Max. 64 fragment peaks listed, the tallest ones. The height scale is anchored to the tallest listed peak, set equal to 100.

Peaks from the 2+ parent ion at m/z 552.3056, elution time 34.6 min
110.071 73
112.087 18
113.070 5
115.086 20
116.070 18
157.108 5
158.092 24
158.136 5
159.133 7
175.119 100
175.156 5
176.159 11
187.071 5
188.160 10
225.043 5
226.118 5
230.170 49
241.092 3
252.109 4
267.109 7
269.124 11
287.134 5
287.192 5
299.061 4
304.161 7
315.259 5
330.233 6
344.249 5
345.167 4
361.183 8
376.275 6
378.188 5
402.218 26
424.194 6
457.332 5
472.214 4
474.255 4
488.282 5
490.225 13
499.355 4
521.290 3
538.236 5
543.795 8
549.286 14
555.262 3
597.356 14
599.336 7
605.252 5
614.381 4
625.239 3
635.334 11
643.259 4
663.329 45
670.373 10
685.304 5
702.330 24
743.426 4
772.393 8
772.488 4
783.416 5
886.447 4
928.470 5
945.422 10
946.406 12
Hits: {"[+229.1629]-LRDEGER": "98%"}
Precursor error: +3.0 ppm; Matched intensity: 38%; Backbone bonds with an ion: 5 of 6; From protein: Nesprin-2 (SYNE2, Q8WXH0); Position in protein: 4692-4698; Taxon: Homo sapiens
Assignments:
110.071 73 n/a
112.087 18 imm R-NH3
113.070 5 n/a
115.086 20 n/a
116.070 18 n/a
157.108 5 y1-H2O
158.092 24 y1-NH3
158.136 5 n/a
159.133 7 n/a
175.119 100 y1
175.156 5 n/a
176.159 11 n/a
187.071 5 n/a
188.160 10 n/a
225.043 5 n/a
226.118 5 n/a
230.170 49 tag ion
241.092 3 n/a
252.109 4 n/a
267.109 7 n/a
269.124 11 n/a
287.134 5 y2-NH3
287.192 5 n/a
299.061 4 n/a
304.161 7 y2
315.259 5 a1
330.233 6 n/a
344.249 5 n/a
345.167 4 n/a
361.183 8 y3
376.275 6 n/a
378.188 5 n/a
402.218 26 n/a
424.194 6 n/a
457.332 5 n/a
472.214 4 y4-H2O
474.255 4 n/a
488.282 5 n/a
490.225 13 y4
499.355 4 b2
521.290 3 n/a
538.236 5 n/a
543.795 8 precursor-NH3++
549.286 14 n/a
555.262 3 n/a
597.356 14 b3-NH3
599.336 7 n/a
605.252 5 y5
614.381 4 b3
625.239 3 n/a
635.334 11 n/a
643.259 4 n/a
663.329 45 n/a
670.373 10 n/a
685.304 5 n/a
702.330 24 n/a
743.426 4 b4
772.393 8 n/a
772.488 4 n/a
783.416 5 b5-NH3
886.447 4 n/a
928.470 5 n/a
945.422 10 n/a
946.406 12 n/a
Likely interfering peptide: [+229.1629]-GDFNHER, 2+, precursor 552.27. Ions: b2 402.218, b3 549.286, y4 555.262, b4 663.329, y5 702.330

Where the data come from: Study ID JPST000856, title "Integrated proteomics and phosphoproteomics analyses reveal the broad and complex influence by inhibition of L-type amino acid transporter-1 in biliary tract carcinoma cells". Sampled organism(s): Homo sapiens. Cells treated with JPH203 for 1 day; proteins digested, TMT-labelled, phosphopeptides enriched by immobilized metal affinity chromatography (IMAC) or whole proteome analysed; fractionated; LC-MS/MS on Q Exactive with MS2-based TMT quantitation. Conditions of this sample: strain: KKU-100; material: biliary tract cancer cells; extract: whole proteome. The protein sample was treated with trypsin for digestion. MS used: Q Exactive.